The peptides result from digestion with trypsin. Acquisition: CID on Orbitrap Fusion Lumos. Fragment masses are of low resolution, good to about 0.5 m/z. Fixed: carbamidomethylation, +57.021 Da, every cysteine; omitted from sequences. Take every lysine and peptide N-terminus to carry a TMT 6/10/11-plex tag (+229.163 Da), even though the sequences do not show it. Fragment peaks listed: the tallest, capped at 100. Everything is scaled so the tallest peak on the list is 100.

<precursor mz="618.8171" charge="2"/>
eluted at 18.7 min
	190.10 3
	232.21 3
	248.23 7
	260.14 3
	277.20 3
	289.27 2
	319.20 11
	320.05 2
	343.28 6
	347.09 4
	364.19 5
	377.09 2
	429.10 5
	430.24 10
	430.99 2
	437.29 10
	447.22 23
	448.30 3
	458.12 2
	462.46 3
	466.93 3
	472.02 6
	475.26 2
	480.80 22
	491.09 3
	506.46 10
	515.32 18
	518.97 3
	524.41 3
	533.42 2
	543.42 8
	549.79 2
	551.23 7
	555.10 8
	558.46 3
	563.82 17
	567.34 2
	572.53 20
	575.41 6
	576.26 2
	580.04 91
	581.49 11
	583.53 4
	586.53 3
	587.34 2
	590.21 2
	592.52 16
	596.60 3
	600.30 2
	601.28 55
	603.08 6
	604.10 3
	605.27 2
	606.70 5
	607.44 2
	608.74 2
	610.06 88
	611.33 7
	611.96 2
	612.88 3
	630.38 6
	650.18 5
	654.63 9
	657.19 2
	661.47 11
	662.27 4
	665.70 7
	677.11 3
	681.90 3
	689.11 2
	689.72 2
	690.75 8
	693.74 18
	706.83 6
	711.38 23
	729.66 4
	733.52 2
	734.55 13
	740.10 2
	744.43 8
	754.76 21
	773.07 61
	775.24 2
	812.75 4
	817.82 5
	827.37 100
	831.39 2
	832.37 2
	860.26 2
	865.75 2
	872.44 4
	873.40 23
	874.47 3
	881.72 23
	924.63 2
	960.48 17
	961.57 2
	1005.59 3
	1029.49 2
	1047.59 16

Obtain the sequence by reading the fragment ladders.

The precursor appears at m/z 618.8171 with charge 2+; its neutral mass is 1235.620 Da.

y series | from C-terminus | start H2O + H+ (19.018):
y2 190.10: +171.08 = a gap that could be G + N
y3 277.20: +87.10 = S
y4 364.19: +86.99 = S
The gap from the last y ion to the whole peptide (MH+) is 872.44, which corresponds to an unassigned stretch

b series from the N-terminal end, starting value H+ (1.007):
b1 343.28: +342.27 = L/I with the terminal +229.16
b2 430.24: +86.96 = S
b3 543.42: +113.18 = L/I
b4 630.38: +86.96 = S
b5 744.43: +114.05 = N
b6 873.40: +128.97 = E
b7 960.48: +87.08 = S
b8 1047.59: +87.11 = S
From the final b ion to the full peptide (MH+, water subtracted): 171.03 = a gap that could be G + N

Putting the steps together: LSLSNESS{171.08}. This is not a full sequence. L is written for L/I.

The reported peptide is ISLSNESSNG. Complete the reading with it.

171.08 = NG (calculated 171.064)
Whole peptide: calculated 1235.620 Da, measured 1235.620.

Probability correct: 0.99
Fragment ions: y2 = 190.10, y3-NH3 = 260.14, y3 = 277.20, b1 = 343.28, y4-NH3 = 347.09, y4 = 364.19, b2 = 430.24, a3 = 515.32, b3 = 543.42, y6-NH3 = 590.21, precursor-H2O(2+) = 610.06, b4 = 630.38, b5 = 744.43, b6 = 873.40, b6 13C = 874.47, b7 = 960.48, b7 13C = 961.57, b8-H2O = 1029.49, b8 = 1047.59